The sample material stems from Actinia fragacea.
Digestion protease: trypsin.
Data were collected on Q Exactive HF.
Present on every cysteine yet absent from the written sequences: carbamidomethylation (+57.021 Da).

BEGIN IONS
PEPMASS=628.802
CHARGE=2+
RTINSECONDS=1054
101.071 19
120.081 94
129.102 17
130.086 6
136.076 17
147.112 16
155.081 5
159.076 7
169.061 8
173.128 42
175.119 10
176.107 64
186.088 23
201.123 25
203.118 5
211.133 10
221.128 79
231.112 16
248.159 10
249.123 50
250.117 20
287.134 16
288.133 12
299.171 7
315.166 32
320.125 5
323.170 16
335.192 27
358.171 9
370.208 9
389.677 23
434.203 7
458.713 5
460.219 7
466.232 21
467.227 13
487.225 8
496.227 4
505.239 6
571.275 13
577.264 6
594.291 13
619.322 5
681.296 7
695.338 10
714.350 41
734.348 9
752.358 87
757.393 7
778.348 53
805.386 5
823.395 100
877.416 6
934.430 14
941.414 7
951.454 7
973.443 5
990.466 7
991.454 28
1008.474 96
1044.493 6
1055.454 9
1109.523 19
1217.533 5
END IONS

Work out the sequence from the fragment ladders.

Precursor m/z 628.802 at 2+ works out to 1255.589 Da neutral mass.

y series | from C-terminus | start H2O + H+ (19.018):
y1 147.112: +128.094 = K
y2 248.159: +101.047 = T
y3 335.192: +87.033 = S
y4 466.232: +131.040 = M
y5 594.291: +128.059 = Q
y6 695.338: +101.047 = T
y7 752.358: +57.020 = G
y8 823.395: +71.037 = A
y9 951.454: +128.059 = Q
y10 1008.474: +57.020 = G
y11 1109.523: +101.049 = T
Intact peptide (MH+) less the final y ion: 147.07 = F

b series, N-terminal end first, starting from the mass of a proton (1.007):
b2 249.123: +248.116 = tentatively F + T, order unknown
b4 434.203: +185.080 = tentatively A + N, or G + Q, order unknown
b5 505.239: +71.036 = A

With a calculated mass of 1255.587 Da, FTGQAGTQMSTK is the matched peptide.

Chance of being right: 99%
What each peak is: 101.071 immonium Q; 120.081 immonium F; 129.102 y(1)-H2O; 130.086 y(1)-NH3; 147.112 y(1); 159.076 int(TG); 186.088 int(GQ); 221.128 a(2); 231.112 b(2)-H2O; 248.159 y(2); 249.123 b(2); 287.134 int(TGQ); 288.133 b(3)-H2O; 320.125 int(MST); 335.192 y(3); 358.171 int(TGQA); 434.203 b(4); 466.232 y(4); 467.227 y(9)-H2O++; 487.225 b(5)-H2O; 496.227 y(10)-NH3++; 505.239 b(5); 577.264 y(5)-NH3; 594.291 y(5); 695.338 y(6); 734.348 y(7)-H2O; 752.358 y(7); 805.386 y(8)-H2O; 823.395 y(8); 934.430 y(9)-NH3; 951.454 y(9); 990.466 y(10)-H2O; 991.454 y(10)-NH3; 1008.474 y(10); 1109.523 y(11)